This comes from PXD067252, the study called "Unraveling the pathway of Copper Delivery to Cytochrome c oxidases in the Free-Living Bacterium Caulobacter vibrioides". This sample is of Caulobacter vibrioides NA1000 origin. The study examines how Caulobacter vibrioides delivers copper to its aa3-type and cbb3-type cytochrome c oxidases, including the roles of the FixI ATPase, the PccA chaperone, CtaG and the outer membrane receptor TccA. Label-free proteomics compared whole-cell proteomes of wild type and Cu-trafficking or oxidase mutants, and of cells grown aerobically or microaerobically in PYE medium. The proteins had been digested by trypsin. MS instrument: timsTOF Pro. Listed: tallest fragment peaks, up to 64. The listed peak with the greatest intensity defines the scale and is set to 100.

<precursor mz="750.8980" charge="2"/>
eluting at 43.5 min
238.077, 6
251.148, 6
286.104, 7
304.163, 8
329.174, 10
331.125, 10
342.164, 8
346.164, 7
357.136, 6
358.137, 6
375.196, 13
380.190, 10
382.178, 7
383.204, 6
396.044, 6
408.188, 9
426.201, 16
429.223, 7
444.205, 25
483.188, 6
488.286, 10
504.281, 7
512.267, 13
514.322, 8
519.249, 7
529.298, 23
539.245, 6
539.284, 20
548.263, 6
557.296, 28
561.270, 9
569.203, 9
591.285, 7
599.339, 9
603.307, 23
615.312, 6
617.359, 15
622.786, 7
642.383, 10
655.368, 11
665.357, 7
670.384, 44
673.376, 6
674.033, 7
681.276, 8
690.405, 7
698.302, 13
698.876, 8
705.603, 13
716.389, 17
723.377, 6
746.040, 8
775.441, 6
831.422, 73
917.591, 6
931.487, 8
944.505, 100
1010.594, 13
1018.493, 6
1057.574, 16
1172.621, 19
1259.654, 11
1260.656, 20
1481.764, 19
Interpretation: GAISDLIDIDIAER (near certain, 99%)
Modifications: none
Elemental formula: C64H109N17O24
Mass error: -1.1 ppm
Share of listed intensity explained: 53%
Cleavages seen: 10 of 13
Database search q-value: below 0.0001
Source protein: 2-hydroxy-6-oxo-6-phenylhexa-2,4-dienoate hydrolase (CCNA_03749, A0A0H3CDX7)
Protein positions: 248-261
Taxon: Caulobacter vibrioides
Measured neutral mass: 1499.781 Da
Ion assignments:
304.163: y_2
375.196: y_3
488.286: y_4
603.307: y_5
716.389: y_6
831.422: y_7
944.505: y_8
1057.574: y_9
529.298: y_9^2
1172.621: y_10
1259.654: y_11
444.205: b_5
557.296: b_6
670.384: b_7
426.201: b_5-H2O
539.284: b_6-H2O
642.383: a_7